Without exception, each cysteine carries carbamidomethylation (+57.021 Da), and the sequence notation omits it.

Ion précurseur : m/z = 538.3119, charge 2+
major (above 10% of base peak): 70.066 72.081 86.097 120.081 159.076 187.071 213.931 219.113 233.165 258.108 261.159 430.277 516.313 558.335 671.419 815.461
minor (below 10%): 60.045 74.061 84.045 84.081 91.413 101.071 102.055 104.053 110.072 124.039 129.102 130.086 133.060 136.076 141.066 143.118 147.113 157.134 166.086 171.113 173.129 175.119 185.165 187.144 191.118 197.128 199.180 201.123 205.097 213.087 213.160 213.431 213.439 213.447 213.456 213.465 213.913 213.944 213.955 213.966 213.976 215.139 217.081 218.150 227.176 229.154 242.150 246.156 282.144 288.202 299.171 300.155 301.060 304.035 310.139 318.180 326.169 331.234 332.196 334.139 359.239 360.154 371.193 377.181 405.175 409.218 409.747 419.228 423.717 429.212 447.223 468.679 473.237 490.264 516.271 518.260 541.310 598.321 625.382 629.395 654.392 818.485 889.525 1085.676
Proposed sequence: LFGELGQIAK [99%]
Mods: none; Intensity explained: 44%; Bond coverage: 7 of 9; Protein: Acetyltransferase (CNAG_02988, J9VM79); Protein positions: 106-115; Observed mass: 1074.609 Da; Stretches of unproven order: L1-F2, G6-Q7
Matched peaks: immonium L/I 86.097; a2 233.165; immonium F 120.081; b2 261.159; y8 815.461; y5 516.313; y1-H2O 129.102; y6 629.395; y1 147.113; immonium E 102.055; immonium K-NH3 84.081; y2 218.150; immonium E-H2O 84.045; b4 447.223; b3 318.180; y2-NH3 201.123; int GEL 300.155; immonium Q 101.071; y1-NH3 130.086; int FGE 334.139; int LGQ 299.171; int GEL-H2O 282.144; a4 419.228; y3 331.234; b4-H2O 429.212
Likely interfering peptide: GEAFLQALAR, charge 2, m/z 538.30; its peaks: y1 175.119; b2 187.071; y2 246.156; b3 258.108; y3 359.239; b4 405.175; y4 430.277; b5 518.260; y5 558.335; y6 671.419; y7 818.485; y8 889.525

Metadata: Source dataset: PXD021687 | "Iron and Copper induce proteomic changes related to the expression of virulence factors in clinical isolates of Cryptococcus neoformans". Sample: Cryptococcus neoformans VNI. Conditions of this sample: strain: clinical isolate 2807 (VNI); material: cytoplasmic protein extract of yeast cells; medium: minimal medium. Digested with trypsin. What were the spectra measured on? Q Exactive HF.